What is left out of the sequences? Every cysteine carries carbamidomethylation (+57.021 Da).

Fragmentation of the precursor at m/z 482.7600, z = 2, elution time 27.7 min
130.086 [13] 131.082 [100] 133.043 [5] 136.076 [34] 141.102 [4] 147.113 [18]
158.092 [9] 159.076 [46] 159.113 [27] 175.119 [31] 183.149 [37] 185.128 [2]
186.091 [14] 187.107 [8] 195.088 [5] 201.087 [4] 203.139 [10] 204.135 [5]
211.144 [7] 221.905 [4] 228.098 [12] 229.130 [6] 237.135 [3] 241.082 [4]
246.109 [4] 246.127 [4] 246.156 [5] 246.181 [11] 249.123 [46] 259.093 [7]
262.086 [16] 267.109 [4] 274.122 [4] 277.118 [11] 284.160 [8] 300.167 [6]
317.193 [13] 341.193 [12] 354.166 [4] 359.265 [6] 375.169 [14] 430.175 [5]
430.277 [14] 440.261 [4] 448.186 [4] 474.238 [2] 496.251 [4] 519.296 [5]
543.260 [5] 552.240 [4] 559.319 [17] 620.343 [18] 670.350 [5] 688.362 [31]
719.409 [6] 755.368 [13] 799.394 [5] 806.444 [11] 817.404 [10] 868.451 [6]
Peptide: SASVTCLVK (0.99)
Modifications: only the fixed ones | Matched intensity: 37% | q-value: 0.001 | From protein: Ig mu chain C region (IGHM, A0A3Q2H908) | Protein's organism: Equus caballus | Observed mass: 963.505 Da | Specificity: one end was not made by the enzyme | Residues whose order the peaks leave open: S1-A2
Peaks accounted for:
130.086,y1-NH3+
131.082,a2+
133.043,Imm-C(cam)
147.113,y1+
159.076,b2+
228.098,b3-H2O+
246.109,b3+
246.181,y2+
359.265,y3+
375.169,int. TCL
448.186,int. SVTC
474.238,int. VTCL
519.296,y4+
620.343,y5+
719.409,y6+
806.444,y7+

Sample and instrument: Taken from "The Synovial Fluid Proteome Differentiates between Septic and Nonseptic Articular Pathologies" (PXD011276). This one is from Equus caballus. The study profiles the equine synovial fluid proteome to find protein markers that separate septic from non-septic joint disease, and osteoarthritis from osteochondrosis. Synovial fluid from clinically diagnosed horses and from healthy abattoir joints was compared by label-free quantitative proteomics. The runs here cover the healthy, osteoarthritis and osteochondrosis groups. Recorded for this sample: material: synovial fluid; health: healthy; collection: post mortem, abattoir; extract: ProteoMiner low-abundance protein enrichment, on-bead tryptic digest. Cleaved with trypsin. Note that the instrument was Q Exactive.